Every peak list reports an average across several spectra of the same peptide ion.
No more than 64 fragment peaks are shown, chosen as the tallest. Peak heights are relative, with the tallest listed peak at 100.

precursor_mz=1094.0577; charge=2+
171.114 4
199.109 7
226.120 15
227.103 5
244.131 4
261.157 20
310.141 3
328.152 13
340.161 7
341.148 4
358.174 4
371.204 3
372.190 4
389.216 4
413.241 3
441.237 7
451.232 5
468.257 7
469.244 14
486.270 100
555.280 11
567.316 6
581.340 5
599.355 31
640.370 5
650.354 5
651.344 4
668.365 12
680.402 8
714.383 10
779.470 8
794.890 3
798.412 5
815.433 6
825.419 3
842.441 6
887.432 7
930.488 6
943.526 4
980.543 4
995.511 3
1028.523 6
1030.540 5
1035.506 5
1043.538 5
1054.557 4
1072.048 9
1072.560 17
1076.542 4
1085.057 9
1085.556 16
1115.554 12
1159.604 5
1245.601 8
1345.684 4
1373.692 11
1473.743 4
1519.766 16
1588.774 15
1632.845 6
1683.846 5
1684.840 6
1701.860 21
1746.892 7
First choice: TPELNLFKESWQDLPQNK
Estimated confidence: 99%
Alternatives: none
Mods: none; Theoretical neutral mass: 2186.1008 Da; Backbone bonds with an ion: 16 of 17; Protein match: Glucose-6-phosphate 1-dehydrogenase (zwf, P0AC53); Position in protein: 354-371; Residues whose order the peaks leave open: N17-K18
Ions assigned:
171.114,a2
199.109,b2
226.120,int(PQ)
227.103,int(PE)
244.131,y2-NH3
261.157,y2
310.141,b3-H2O
328.152,b3
340.161,int(PQN)
371.204,y3-H2O
372.190,y3-NH3
389.216,y3
413.241,a4
441.237,b4
468.257,y4-H2O
469.244,y4-NH3
486.270,y4
555.280,b5
567.316,int(PELNL)
599.355,y5
640.370,a6
650.354,b6-H2O
651.344,b6-NH3
668.365,b6
714.383,y6
794.890,b13++
798.412,b7-NH3
815.433,b7
825.419,y7-NH3
842.441,y7
930.488,y15++
943.526,b8
1028.523,y8
1043.538,y17++
1054.557,b9-H2O
1085.057,p-H2O++
1085.556,p-NH3++
1115.554,y9
1159.604,b10
1345.684,b11
1473.743,b12
1519.766,y12
1588.774,b13
1632.845,y13
1683.846,b14-H2O
1684.840,b14-NH3
1701.860,b14
1746.892,y14

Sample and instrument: Source organism: Escherichia coli. Fragmentation used: HCD.